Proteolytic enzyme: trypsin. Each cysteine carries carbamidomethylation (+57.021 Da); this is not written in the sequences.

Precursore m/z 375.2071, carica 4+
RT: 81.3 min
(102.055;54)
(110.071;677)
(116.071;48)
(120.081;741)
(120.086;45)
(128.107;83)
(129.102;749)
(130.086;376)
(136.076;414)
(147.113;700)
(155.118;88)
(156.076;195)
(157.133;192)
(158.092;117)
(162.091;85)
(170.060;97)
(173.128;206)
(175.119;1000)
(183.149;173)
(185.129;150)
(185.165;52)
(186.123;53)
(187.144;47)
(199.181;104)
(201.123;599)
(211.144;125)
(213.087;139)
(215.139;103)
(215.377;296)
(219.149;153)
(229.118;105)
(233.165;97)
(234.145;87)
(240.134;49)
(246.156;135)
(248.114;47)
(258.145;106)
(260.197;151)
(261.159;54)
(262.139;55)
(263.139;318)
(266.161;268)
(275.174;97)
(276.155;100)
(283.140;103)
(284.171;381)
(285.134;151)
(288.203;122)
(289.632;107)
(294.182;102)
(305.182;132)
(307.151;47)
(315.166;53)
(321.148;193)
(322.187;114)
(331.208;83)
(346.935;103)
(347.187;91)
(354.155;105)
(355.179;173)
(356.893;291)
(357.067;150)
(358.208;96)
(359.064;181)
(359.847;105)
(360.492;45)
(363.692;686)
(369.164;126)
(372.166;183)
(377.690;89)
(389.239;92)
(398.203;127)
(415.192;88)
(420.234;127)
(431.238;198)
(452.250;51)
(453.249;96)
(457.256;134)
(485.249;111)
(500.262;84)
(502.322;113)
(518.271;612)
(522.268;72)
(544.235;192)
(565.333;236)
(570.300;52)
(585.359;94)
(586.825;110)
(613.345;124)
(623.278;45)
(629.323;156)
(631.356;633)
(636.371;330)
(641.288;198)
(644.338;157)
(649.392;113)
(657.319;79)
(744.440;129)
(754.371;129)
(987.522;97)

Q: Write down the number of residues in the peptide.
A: Length: 13 residues.

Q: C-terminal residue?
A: Lysine (K).

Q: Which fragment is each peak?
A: [(147.11, "y1 +K"), (284.17, "y2 +H"), (431.24, "y3 +F"), (518.27, "y4 +S"), (631.36, "y5 +L"), (744.44, "y6 +I"), (987.52, "y8 +NE"), (586.83, "y10 2+ +GK"), (644.34, "y11 2+ +N[Deamidated]"), (346.94, "y12 4+ +P"), (211.14, "b2 +LP"), (754.37, "b7"), (377.69, "b7 2+"), (129.10, "y1-H2O"), (130.09, "y1-NH3"), (266.16, "y2-H2O"), (500.26, "y4-H2O"), (613.35, "y5-H2O"), (183.15, "a2"), (354.16, "int SFH-H2O"), (372.17, "int SFH"), (398.20, "int PN[Deamidated]GK"), (415.19, "int N[Deamidated]GKN"), (485.25, "int LSFH"), (641.29, "int PN[Deamidated]GKNE"), (102.06, "imm. E"), (110.07, "imm. H"), (120.08, "imm. F"), (347.19, "y12 4+ 13C")]

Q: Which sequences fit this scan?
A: LPN[Deamidated]GKNEILSFHK (confident)